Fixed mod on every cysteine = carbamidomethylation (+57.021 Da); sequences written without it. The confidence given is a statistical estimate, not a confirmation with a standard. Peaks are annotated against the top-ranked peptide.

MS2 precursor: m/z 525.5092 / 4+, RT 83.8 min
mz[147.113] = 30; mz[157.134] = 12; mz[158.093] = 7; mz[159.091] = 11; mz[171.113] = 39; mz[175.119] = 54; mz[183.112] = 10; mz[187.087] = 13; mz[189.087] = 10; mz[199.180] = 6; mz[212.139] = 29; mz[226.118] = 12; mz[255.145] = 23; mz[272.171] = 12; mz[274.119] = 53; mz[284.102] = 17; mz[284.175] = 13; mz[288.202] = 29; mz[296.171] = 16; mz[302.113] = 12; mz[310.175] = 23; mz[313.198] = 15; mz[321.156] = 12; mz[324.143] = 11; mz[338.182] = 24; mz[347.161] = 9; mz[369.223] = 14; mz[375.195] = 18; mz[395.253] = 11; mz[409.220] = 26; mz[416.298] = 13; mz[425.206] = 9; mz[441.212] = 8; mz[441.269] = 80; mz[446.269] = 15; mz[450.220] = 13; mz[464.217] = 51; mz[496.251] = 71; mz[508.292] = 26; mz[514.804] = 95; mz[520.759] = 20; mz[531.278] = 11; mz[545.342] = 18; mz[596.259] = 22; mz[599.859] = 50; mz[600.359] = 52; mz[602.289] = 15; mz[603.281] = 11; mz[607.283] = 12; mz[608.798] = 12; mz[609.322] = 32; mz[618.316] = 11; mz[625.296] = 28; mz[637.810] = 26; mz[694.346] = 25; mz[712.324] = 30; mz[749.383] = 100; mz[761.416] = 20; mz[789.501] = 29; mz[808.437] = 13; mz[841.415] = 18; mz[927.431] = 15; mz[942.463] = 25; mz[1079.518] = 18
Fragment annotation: 175.12 -> y1 +R, 338.18 -> y2 +Y, 409.22 -> y3 +A, 496.25 -> y4 +S, 625.30 -> y5 +E, 712.32 -> y6 +S, 596.26 -> b4, 347.16 -> b5++ +P, 927.43 -> b7 +PH, 464.22 -> b7++, 520.76 -> b8++ +I, 602.29 -> b9++ +Y, 637.81 -> b10++ +A, 694.35 -> b11++ +I, 158.09 -> y1-NH3, 321.16 -> y2-NH3, 607.28 -> y5-H2O
Match: (+26.02)-RHEM(+15.99)PPHIYAISESAYR [likely, 75%]; or anything else [long shot, 25%]

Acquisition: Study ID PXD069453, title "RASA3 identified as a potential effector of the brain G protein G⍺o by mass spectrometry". The sample originates from Mus musculus. Conditions of this sample: material: whole brain lysate immunoprecipitate; treatment: control IgG IP; extract: gel plug in-gel tryptic digest. enzyme=trypsin. The measurements used Q Exactive Plus as the mass spectrometer and HCD for fragmentation.